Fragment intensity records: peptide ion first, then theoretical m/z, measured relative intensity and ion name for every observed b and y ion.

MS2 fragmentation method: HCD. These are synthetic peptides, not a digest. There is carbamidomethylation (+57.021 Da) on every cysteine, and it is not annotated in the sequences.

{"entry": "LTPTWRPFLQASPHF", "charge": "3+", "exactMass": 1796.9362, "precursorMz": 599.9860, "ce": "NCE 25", "peak_mz": [215.139, 303.145, 400.198, 487.230, 558.267, 600.320, 686.326, 693.359, 743.883, 792.410, 842.933, 1043.531], "y": [243, 26, 63, 17, 44, 58, 36, 221, 182, 999, 34, 16], "ann": ["b2", "y2", "y3", "y4", "y5", "y10^2", "y6", "y11^2", "y12^2", "y13^2", "y14^2", "y9"]}

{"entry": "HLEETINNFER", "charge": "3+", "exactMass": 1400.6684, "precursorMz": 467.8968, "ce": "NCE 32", "peak_mz": [175.119, 226.119, 251.150, 283.140, 304.162, 380.193, 451.230, 509.235, 565.273, 610.283, 679.316, 792.400], "y": [337, 59, 635, 38, 179, 161, 336, 331, 425, 534, 999, 59], "ann": ["y1", "y3^2", "b2", "y4^2", "y2", "b3", "y3", "b4", "y4", "b5", "y5", "y6"]}

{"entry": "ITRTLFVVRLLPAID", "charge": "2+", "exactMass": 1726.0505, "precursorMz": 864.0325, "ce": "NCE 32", "peak_mz": [247.129, 371.240, 415.219, 472.288, 543.843, 600.385, 656.927, 740.972, 756.967, 797.514, 807.490, 831.509, 896.556, 995.625, 1142.693, 1255.777, 1356.825], "y": [97, 216, 417, 49, 154, 76, 363, 337, 103, 999, 79, 101, 86, 89, 102, 84, 208], "ann": ["y2", "b3", "y4", "b4", "b9^2", "b10^2", "b11^2", "b13^2", "y13^2", "b14^2", "y14^2", "b7", "y8", "y9", "y10", "y11", "y12"]}

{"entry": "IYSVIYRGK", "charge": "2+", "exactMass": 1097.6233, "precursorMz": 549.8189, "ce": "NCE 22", "peak_mz": [147.113, 204.134, 277.155, 360.235, 364.187, 411.745, 448.255, 463.255, 493.277, 523.299, 576.339, 636.383, 735.451, 822.483, 895.504, 952.525, 985.547], "y": [35, 39, 520, 35, 163, 297, 8, 65, 292, 243, 32, 370, 147, 999, 26, 13, 109], "ann": ["y1", "y2", "b2", "y3", "b3", "y7^2", "b7^2", "b4", "y8^2", "y4", "b5", "y5", "y6", "y7", "b7", "b8", "y8"]}

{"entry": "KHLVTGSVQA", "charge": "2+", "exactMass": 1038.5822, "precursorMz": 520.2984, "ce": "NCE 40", "peak_mz": [218.114, 266.161, 290.184, 317.182, 318.695, 362.211, 379.245, 411.745, 475.775, 478.314, 579.361, 636.383, 723.415, 822.483, 950.542], "y": [430, 383, 14, 88, 15, 237, 303, 46, 19, 359, 132, 123, 999, 404, 21], "ann": ["y2", "b2", "b5^2", "y3", "b6^2", "b7^2", "b3", "b8^2", "b9^2", "b4", "b5", "b6", "b7", "b8", "b9"]}

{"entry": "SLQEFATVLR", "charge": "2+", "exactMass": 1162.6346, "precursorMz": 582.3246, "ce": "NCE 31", "peak_mz": [175.119, 201.123, 288.203, 329.182, 353.716, 387.271, 458.225, 482.267, 488.319, 538.809, 559.356, 605.293, 676.330, 706.425, 835.467, 963.526], "y": [134, 350, 140, 141, 32, 143, 96, 42, 397, 9, 579, 17, 12, 819, 999, 702], "ann": ["y1", "b2", "y2", "b3", "y6^2", "y3", "b4", "y8^2", "y4", "y9^2", "y5", "b5", "b6", "y6", "y7", "y8"]}

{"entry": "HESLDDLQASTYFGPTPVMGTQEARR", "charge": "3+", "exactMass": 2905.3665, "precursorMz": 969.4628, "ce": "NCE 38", "peak_mz": [175.119, 266.154, 267.109, 354.141, 572.798, 582.252, 671.848, 697.279, 700.359, 773.893, 810.363, 949.465, 1105.555, 1163.068, 1220.582, 1320.640, 1399.711], "y": [603, 350, 999, 149, 168, 98, 160, 280, 146, 159, 157, 100, 334, 133, 104, 266, 113], "ann": ["y1", "y4^2", "b2", "b3", "y10^2", "b5", "y12^2", "b6", "y13^2", "y14^2", "b7", "y17^2", "y20^2", "y21^2", "y22^2", "y24^2", "y13"]}

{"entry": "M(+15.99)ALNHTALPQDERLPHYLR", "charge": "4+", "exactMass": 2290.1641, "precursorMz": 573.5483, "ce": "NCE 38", "peak_mz": [175.119, 219.080, 288.203, 292.136, 342.660, 343.193, 446.207, 451.266, 475.253, 477.785, 542.307, 547.277, 583.266, 588.325, 599.820, 663.849, 684.313, 685.378, 712.376, 755.350, 768.918, 798.462, 804.436, 854.960, 868.435], "y": [328, 62, 37, 31, 50, 31, 18, 68, 256, 109, 573, 28, 39, 48, 165, 218, 49, 136, 999, 81, 103, 33, 210, 126, 42], "ann": ["y1", "b2", "y2", "b5^2", "b6^2", "y5^2", "b4", "y3", "y11^3", "y7^2", "y8^2", "b10^2", "b5", "y4", "y9^2", "y10^2", "b6", "y5", "y11^2", "b7", "y12^2", "y6", "y13^2", "y14^2", "b8"]}